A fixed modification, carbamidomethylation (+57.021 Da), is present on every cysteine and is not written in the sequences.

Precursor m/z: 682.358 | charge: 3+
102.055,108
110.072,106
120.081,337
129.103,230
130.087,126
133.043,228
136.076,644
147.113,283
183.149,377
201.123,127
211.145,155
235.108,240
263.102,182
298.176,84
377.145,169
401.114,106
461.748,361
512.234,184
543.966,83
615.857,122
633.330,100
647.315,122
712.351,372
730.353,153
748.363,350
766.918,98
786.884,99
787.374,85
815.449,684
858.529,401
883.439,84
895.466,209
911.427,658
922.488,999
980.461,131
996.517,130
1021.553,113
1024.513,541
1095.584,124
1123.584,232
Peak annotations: 147.11: y1 +K, 512.23: y4 +SYD, 712.35: y6 +SI, 922.49: y8 +PI, 461.75: y8^2+, 1021.55: y9 +V, 647.32: b5, 748.36: b6 +T, 911.43: b7 +Y, 1024.51: b8 +L, 1123.58: b9 +V, 129.10: y1-H2O, 130.09: y1-NH3, 730.35: b6-H2O, 996.52: a8, 1095.58: a9, 183.15: PI-CO internal, 201.12: IS internal, 211.15: PI internal, 235.11: FD-CO internal, 263.10: FD internal, 298.18: PIS internal, 102.06: immonium E, 120.08: immonium F, 136.08: immonium Y
Suggested sequence: REVFDTYLVPISISYDK
Estimated probability: 99%
PTMs: none
Monoisotopic mass: 2044.0517 Da
Share of listed intensity explained: 73%
Order not fixed by the main ion series: R1-D5, P10-I11, S12-I13, S14-D16

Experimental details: Species sampled: Homo sapiens. Protease for the digest: trypsin. Method used for fragmentation: HCD.